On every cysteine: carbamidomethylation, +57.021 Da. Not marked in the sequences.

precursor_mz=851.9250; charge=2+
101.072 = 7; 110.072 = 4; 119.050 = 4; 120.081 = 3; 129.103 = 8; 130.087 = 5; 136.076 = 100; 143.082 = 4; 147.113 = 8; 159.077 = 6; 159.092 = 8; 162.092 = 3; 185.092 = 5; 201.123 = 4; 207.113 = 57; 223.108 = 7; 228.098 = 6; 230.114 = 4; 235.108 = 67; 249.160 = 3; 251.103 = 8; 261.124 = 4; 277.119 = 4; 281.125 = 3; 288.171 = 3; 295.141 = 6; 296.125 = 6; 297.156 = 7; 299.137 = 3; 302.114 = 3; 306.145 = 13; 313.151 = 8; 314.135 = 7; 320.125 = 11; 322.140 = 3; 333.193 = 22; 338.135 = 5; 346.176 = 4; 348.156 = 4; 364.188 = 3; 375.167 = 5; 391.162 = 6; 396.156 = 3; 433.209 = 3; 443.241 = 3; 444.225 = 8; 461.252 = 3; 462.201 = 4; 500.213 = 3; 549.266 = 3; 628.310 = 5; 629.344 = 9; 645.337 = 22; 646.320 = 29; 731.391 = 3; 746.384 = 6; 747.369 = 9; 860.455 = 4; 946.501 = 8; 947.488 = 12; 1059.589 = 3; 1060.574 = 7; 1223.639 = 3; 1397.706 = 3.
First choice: YAASSYLSLTPSQ[Deamidated]WK
Confidence: very low, 35%
Competing matches: none found
Ion assignments:
129.10 → y1-H2O
130.09 → y1-NH3
136.08 → Y immonium
143.08 → internal AA
147.11 → y1
159.08 → internal AS
159.09 → W immonium
185.09 → internal PS
201.12 → internal LS
207.11 → a2
223.11 → internal SY-CO
230.11 → internal AAS
235.11 → b2
251.10 → internal SY
296.13 → internal PSQ[Deamidated]-H2O
306.15 → b3
314.14 → internal PSQ[Deamidated]
320.13 → internal SSY-H2O
333.19 → y2
338.14 → internal SSY
346.18 → internal SYL-H2O
364.19 → internal SYL
375.17 → b4-H2O
444.23 → y3-H2O
462.20 → b5-H2O
500.21 → internal PSQ[Deamidated]W
549.27 → y4
628.31 → y5-H2O
646.32 → y5
747.37 → y6
860.46 → y7
947.49 → y8
1060.57 → y9
1223.64 → y10
1397.71 → y12

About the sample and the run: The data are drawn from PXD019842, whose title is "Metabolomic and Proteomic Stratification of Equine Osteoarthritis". The analysed material came from Equus caballus. Sample details: material: synovial fluid; extract: native (no depletion). Digestion of the proteins employed trypsin. Instrument used: Q Exactive.